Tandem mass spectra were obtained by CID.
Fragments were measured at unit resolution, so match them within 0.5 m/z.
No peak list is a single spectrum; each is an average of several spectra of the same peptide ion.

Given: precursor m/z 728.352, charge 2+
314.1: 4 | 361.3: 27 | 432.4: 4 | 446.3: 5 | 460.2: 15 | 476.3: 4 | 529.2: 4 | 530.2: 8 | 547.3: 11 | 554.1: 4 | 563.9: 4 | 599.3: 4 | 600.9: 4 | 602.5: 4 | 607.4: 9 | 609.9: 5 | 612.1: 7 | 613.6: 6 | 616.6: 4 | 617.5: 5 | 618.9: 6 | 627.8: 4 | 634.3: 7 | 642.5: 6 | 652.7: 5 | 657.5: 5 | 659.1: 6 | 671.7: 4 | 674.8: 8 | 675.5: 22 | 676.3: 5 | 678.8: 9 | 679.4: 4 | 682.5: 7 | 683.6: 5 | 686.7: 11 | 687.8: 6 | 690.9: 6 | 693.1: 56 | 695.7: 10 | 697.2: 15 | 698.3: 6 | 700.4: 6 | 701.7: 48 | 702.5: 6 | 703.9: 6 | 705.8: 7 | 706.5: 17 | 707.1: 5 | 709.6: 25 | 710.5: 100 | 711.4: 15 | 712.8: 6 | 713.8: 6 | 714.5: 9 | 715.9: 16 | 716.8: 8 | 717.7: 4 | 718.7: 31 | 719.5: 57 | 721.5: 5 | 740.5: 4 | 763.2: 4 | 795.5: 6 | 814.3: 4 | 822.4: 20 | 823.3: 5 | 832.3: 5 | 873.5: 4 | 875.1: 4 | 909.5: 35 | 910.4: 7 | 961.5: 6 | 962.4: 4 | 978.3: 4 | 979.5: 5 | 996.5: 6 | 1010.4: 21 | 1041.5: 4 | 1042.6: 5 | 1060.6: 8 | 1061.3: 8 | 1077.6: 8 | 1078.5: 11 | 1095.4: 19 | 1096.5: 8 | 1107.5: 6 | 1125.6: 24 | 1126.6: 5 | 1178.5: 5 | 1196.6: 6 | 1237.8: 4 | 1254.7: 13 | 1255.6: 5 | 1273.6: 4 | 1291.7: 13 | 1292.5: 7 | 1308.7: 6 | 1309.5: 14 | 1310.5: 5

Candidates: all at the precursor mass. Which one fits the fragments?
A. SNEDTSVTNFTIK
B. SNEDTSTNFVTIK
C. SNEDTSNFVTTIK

SNEDTSTNFVTIK, labeled B. Count of matched b and y ions: 13 for A, 17 for B and 13 for C.

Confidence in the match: 99%
Peak identities:
mz,ion
314.1,b3-NH3
361.3,y3
460.2,y4
529.2,b5-H2O
530.2,b5-NH3
547.3,b5
607.4,y5
634.3,b6
719.5,precursor-H2O²⁺
721.5,y6
822.4,y7
823.3,y7 13C
832.3,b8-NH3
909.5,y8
910.4,y8 13C
978.3,b9-H2O
996.5,b9
1010.4,y9
1078.5,b10-NH3
1095.4,b10
1096.5,b10 13C
1107.5,y10-H2O
1125.6,y10
1126.6,y10 13C
1178.5,b11-H2O
1196.6,b11
1254.7,y11
1255.6,y11 13C
1291.7,b12-H2O
1309.5,b12
1310.5,b12 13C